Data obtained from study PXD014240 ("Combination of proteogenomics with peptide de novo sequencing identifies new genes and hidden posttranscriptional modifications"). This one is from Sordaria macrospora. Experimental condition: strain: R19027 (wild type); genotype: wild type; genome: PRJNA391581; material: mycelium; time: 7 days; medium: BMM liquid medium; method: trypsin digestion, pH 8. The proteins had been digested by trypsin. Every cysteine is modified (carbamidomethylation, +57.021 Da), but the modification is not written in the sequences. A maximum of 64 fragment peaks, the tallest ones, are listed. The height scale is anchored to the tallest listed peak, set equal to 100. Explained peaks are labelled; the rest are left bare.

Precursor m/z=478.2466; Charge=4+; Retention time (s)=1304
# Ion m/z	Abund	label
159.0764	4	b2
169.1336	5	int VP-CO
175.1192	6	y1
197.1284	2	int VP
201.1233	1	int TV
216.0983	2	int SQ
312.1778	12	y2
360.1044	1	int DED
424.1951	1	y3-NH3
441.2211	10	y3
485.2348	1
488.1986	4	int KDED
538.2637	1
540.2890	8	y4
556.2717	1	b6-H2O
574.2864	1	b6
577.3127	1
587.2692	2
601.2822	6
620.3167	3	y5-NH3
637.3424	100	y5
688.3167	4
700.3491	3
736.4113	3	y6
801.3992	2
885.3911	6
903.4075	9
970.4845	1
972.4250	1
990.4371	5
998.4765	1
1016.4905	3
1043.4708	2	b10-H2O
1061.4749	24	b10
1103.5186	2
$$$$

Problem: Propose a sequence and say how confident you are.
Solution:
1) ASSQTVKDEDIVPVEHR (99%)